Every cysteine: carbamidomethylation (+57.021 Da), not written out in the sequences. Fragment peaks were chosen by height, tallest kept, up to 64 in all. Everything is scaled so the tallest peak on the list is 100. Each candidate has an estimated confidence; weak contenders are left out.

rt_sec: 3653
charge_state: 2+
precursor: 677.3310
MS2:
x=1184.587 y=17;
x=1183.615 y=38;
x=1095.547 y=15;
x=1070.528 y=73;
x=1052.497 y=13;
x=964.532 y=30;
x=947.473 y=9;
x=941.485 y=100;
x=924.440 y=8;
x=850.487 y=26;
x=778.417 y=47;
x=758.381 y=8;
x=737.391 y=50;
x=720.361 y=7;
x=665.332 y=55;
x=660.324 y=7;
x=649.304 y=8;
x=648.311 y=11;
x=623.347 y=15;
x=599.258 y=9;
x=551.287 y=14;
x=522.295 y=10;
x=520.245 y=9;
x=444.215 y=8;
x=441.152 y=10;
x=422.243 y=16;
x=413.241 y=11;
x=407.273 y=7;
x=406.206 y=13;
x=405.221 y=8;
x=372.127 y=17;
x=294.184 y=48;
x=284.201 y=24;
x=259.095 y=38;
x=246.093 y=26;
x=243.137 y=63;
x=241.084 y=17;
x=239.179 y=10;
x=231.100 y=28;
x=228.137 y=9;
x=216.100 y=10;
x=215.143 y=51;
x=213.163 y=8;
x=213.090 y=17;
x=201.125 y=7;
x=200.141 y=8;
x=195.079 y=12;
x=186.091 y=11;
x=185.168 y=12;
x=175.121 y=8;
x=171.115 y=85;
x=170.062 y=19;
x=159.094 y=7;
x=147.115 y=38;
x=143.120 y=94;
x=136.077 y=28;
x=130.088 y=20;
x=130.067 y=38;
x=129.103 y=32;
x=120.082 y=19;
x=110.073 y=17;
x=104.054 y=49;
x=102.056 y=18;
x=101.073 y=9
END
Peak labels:
737.391 y6
104.054 Imm-M
294.184 y2
147.115 y1
259.095 b2
129.103 y1-H2O
964.532 y8
231.100 a2
850.487 y7
130.088 y1-NH3
120.082 Imm-F
102.056 a1
372.127 b3-H2O
241.084 b2-H2O
1095.547 y9
623.347 y5
522.295 y4
599.258 b5-H2O
444.215 internal-INTD
407.273 y3
720.361 y6-NH3
Candidates:
1. EEMNINTDIFK 99%
PTMs: none | Calculated mass: 1352.6282 Da | Explained intensity: 32% | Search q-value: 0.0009 | Protein match: Isoform 4 of Inhibitor of nuclear factor kappa-B kinase-interacting protein (IKBIP, Q70UQ0-4) | Measured neutral mass: 1352.647 Da | Specificity: one end was not made by the enzyme

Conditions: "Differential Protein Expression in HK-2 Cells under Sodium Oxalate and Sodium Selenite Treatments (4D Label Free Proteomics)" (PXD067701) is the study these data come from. The sample under study is from Homo sapiens. The sample: strain: HK-2; material: cells. The peptides come from proteins digested with trypsin. The spectra come from Q Exactive, and fragmentation was by HCD.